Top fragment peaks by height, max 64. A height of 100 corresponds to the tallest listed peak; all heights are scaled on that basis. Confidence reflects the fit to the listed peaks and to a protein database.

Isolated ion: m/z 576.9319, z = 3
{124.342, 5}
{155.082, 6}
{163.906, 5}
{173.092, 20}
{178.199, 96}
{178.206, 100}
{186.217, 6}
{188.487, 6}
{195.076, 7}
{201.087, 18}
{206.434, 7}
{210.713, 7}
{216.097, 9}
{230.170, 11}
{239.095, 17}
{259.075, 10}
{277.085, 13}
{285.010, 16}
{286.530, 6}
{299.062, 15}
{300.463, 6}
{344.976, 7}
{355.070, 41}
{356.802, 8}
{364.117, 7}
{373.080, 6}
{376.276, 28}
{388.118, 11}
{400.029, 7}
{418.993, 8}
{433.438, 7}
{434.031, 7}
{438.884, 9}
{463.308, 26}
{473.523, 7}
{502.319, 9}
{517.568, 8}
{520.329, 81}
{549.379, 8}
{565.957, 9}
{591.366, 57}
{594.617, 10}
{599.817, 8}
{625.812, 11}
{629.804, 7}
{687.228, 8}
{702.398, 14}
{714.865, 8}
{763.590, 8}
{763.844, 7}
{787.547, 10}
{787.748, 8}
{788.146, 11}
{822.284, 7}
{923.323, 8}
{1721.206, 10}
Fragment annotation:
173.092 → a(2)
201.087 → b(2)
216.097 → int. AGS
230.170 → cleaved tag
376.276 → y(1)
463.308 → y(2)
502.319 → y(3)-H2O
520.329 → y(3)
591.366 → y(4)
702.398 → y(5)-NH3
822.284 → b(7)
923.323 → b(8)
Matches:
1. AESEEM[+15.9949]ETSQAGSK[+229.1629]: 99%
PTMs: oxidation on M6 and a TMT 6/10/11-plex tag on K14 | Monoisotopic mass: 1727.7723 Da | Precursor mass error: +0.9 ppm | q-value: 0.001 | Precursor neutral mass: 1727.774 Da

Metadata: Species of origin: Mus musculus. Experimental condition: run type: fraction series; material: liver; genotype: Hlcs floxed; time: 24 h fasted; tmt mix: eGFP-injected control and iCre-injected Hlcs liver knockout; fraction: 10. The sample was digested using trypsin. Instrument = Orbitrap Fusion Lumos; fragmentation = HCD.